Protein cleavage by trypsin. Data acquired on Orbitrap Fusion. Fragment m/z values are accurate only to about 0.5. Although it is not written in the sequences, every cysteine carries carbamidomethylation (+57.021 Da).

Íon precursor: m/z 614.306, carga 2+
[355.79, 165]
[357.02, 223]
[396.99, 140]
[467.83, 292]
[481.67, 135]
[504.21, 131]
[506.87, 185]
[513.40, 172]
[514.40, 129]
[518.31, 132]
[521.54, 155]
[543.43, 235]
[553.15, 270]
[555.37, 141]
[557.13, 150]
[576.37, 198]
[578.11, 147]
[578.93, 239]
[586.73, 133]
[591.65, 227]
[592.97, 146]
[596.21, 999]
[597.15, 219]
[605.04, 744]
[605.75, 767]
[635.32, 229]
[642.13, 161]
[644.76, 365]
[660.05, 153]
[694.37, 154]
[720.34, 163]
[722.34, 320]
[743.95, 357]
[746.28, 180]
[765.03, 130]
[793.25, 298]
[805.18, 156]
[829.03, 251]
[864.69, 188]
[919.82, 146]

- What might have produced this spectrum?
  ISYAASMESLR, 99%

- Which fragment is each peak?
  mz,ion
504.21,y4
635.32,y5
722.34,y6
793.25,y7
605.75,prec-H2O²⁺

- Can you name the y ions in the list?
  y4, y5, y6 and y7.

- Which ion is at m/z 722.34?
  That's y6 at m/z 722.34, in other words the last 6 residues (SMESLR), charge 1+.

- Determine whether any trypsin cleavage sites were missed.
  Zero missed sites.